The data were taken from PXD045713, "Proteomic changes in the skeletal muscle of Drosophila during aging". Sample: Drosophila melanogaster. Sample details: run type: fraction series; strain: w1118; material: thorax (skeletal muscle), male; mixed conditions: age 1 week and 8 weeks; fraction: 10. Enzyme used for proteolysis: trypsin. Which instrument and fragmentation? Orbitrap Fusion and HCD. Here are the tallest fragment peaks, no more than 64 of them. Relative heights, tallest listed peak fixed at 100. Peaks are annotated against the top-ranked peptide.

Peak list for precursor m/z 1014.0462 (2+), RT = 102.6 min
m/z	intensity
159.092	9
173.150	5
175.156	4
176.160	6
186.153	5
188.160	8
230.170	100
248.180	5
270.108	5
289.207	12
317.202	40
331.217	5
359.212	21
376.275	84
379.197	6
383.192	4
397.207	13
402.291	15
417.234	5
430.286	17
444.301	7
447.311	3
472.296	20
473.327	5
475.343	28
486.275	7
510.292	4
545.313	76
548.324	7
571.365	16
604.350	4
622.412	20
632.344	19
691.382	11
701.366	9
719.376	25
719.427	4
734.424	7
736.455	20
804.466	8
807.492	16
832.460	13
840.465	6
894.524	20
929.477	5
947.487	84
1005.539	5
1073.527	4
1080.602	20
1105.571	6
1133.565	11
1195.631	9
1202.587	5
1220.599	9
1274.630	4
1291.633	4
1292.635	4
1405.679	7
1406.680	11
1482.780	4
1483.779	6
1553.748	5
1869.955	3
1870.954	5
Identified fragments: y1 +K[TMT6plex] = 376.275, y2 +V = 475.343, y3 +F = 622.412, y4 +N = 736.455, y5 +A = 807.492, y6 +S = 894.524, y7 +W = 1080.602, y8 +D = 1195.631, y11 +SSL = 1482.780, b1 +[TMT6plex]-S = 317.202, b2 +I = 430.286, b3 +D = 545.313, b4 +S = 632.344, b5 +S = 719.376, b6 +L = 832.460, b7 +D = 947.487, b8 +W = 1133.565, b9 +S = 1220.599, b10 +A = 1291.633, b11 +N = 1405.679, y4-NH3 = 719.427, b5-H2O = 701.366, b7-H2O = 929.477, b9-H2O = 1202.587, a1 = 289.207, a2 = 402.291, a4 = 604.350, a5 = 691.382, a6 = 804.466, a8 = 1105.571, precursor-NH3(2+) = 1005.539, imm. W = 159.092, intact tag = 230.170, b10 iso1 = 1292.635, b11 iso1 = 1406.680, y11 iso1 = 1483.779
Leading candidate: [TMT6plex]-SIDSSLDWSANFVK[TMT6plex]
Certainty: 99%
Alternatives: none in contention
Monoisotopic mass: 2026.0777 Da; Error: +0.1 ppm; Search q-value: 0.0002; Neutral mass: 2026.078 Da; Order taken from the database: none